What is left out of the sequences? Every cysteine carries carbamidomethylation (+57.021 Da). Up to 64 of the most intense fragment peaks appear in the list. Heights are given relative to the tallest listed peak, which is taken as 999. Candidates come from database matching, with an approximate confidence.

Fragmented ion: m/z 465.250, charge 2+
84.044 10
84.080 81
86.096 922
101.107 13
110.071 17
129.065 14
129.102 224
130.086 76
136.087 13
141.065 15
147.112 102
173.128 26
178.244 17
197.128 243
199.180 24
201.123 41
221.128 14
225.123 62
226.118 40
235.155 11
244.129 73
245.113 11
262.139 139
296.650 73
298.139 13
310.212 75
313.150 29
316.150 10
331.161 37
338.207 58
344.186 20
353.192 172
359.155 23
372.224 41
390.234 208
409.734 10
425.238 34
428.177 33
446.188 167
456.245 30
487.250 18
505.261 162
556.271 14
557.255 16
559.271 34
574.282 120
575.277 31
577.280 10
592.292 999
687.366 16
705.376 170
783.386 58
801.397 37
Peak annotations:
147.112 y1
262.139 y2
390.234 y3
505.261 y4
592.292 y5
296.650 y5++
705.376 y6
353.192 y6++
409.734 y7++
225.123 b2
338.207 b3
425.238 b4
783.386 b7
129.102 y1-H2O
130.086 y1-NH3
244.129 y2-H2O
245.113 y2-NH3
372.224 y3-H2O
487.250 y4-H2O
574.282 y5-H2O
687.366 y6-H2O
344.186 y6-H2O++
84.044 a1
197.128 a2
310.212 a3
456.245 p-H2O++
173.128 int IS-CO
201.123 int IS
298.139 int ISD-H2O
313.150 int SDK-H2O
316.150 int ISD
331.161 int SDK
359.155 int DKD
446.188 int SDKD
84.080 imm. K-NH3
86.096 imm. L/I
101.107 imm. K
Top hit: (pyro)-ELISDKDK (confidence 0.90)
Modified residues: cyclisation to pyroglutamate on the N-terminus
Chemical formula: C40H68N10O15
Cleavages seen: 7 of 7
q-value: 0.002
Order not fixed by the main ion series: none

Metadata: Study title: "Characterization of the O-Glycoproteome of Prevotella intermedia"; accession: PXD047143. The sample under study is from Prevotella intermedia ATCC 25611 = DSM 20706. The sample: strain: ATCC 25611. Peptides were produced with trypsin as the protease. The mass spectrometer was Orbitrap Fusion Lumos.